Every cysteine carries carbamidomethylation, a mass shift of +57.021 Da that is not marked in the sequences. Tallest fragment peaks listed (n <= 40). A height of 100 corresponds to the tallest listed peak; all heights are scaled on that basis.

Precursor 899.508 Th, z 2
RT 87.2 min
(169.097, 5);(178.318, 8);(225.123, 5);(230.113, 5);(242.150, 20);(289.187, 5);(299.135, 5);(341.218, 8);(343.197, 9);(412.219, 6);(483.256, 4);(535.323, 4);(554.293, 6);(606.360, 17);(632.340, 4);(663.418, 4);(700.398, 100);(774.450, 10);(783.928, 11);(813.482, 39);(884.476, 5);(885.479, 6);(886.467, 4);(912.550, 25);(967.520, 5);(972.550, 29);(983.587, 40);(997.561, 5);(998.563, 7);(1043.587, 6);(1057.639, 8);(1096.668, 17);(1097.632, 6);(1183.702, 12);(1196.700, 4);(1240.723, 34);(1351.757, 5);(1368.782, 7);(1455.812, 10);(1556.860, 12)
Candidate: LQTSQGSLAVIPNSLAAK (prob. 0.99)
Mods: none
Explained intensity: 72%
Bonds covered: 11 of 17
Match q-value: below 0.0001
Stretches of unproven order: L1-Q2, P12-L15, A16-K18
Peak annotations: [(225.123, "b2-NH3"), (230.113, "int. QT"), (242.150, "b2"), (289.187, "y3"), (299.135, "int. PNS"), (343.197, "b3"), (412.219, "b4-H2O"), (483.256, "int. PNSLA"), (554.293, "int. PNSLAA"), (700.398, "y7"), (813.482, "y8"), (886.467, "b9"), (912.550, "y9"), (967.520, "b10-H2O"), (983.587, "y10"), (1096.668, "y11"), (1183.702, "y12"), (1240.723, "y13"), (1351.757, "y14-NH3"), (1368.782, "y14"), (1455.812, "y15"), (1556.860, "y16")]

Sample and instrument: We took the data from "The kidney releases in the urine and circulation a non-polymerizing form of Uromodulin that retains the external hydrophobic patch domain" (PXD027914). The sample: organism: Homo sapiens; method: Orbitrap Fusion Lumos, trypsin digest, EThcD. Enzyme: trypsin. Acquired with HCD fragmentation.